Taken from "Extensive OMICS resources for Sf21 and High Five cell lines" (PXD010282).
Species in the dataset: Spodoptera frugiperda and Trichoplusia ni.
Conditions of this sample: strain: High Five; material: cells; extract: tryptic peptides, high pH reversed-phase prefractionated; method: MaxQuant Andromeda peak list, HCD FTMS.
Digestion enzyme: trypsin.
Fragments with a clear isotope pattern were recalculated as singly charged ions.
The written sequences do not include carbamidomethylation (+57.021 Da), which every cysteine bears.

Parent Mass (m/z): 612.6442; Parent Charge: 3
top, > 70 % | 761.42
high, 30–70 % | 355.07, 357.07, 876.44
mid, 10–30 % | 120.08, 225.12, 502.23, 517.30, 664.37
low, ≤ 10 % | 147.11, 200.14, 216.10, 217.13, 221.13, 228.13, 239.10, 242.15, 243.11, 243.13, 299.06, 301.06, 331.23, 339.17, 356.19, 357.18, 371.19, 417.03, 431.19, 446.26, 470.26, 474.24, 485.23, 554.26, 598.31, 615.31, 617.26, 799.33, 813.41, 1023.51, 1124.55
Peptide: [Acetyl]-SIQNLNTFDPFADAIK
Confidence: 99%
Alternatives: none
PTMs: acetylation on the N-terminus; Molecular formula: C83H126N20O27; Precursor mass error: +0.3 ppm; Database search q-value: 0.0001; Source protein: Eukaryotic translation initiation factor eIF1 (LOC118278568, A0A2H1W5E9); Position in protein: 2-17; Residues whose order the peaks leave open: S1-I2, N6-T7, A14-I15
Fragment assignments:
761.42 → y7
876.44 → y8
120.08 → F immonium
225.12 → b2-H2O
664.37 → y6
502.23 → int PFADA
517.30 → y5
356.19 → int IQN
1023.51 → y9
431.19 → int DPFA
485.23 → b4
598.31 → b5
228.13 → int NL
371.19 → b3
615.31 → int PFADAI
242.15 → int IQ
331.23 → y3
243.11 → int QN
813.41 → b7
216.10 → int NT
200.14 → int NL-CO
243.13 → b2
446.26 → y4
147.11 → y1